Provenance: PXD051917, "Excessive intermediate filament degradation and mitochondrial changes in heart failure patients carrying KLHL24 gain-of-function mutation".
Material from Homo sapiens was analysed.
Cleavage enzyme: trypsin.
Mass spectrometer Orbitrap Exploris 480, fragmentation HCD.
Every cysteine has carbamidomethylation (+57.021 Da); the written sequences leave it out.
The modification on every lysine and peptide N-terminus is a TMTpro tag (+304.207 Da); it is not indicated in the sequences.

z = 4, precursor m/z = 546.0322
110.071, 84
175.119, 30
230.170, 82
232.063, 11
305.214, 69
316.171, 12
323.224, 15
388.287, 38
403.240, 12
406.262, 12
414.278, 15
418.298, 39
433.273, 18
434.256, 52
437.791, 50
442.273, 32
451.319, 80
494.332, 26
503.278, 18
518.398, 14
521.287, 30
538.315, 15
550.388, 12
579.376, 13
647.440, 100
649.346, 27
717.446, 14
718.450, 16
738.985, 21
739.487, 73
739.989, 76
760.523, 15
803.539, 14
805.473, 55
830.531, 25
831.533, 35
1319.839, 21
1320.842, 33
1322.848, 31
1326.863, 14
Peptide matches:
1. ESQQLM(ox)DSHPEQK (confident)
Modifications: oxidation on M6
Chemical formula: C79[13C]14H151N21[15N]4O32S
Mass error: -1.5 ppm
Backbone bonds with an ion: 6 of 12
From protein: Spectrin beta chain, erythrocytic (SPTB, P11277)
Taxon: Homo sapiens
Measured neutral mass: 2180.100 Da
Residues whose order the peaks leave open: Q4-H9, P10-E11
Peak labels:
| m/z | ion |
|---|---|
| 110.071 | imm. H |
| 305.214 | cleaved tag |
| 403.240 | y4²⁺ |
| 406.262 | a1 |
| 434.256 | b1 |
| 451.319 | y1 |
| 503.278 | b2-H2O |
| 521.287 | b2 |
| 579.376 | y2 |
| 649.346 | b3 |
| 805.473 | y4 |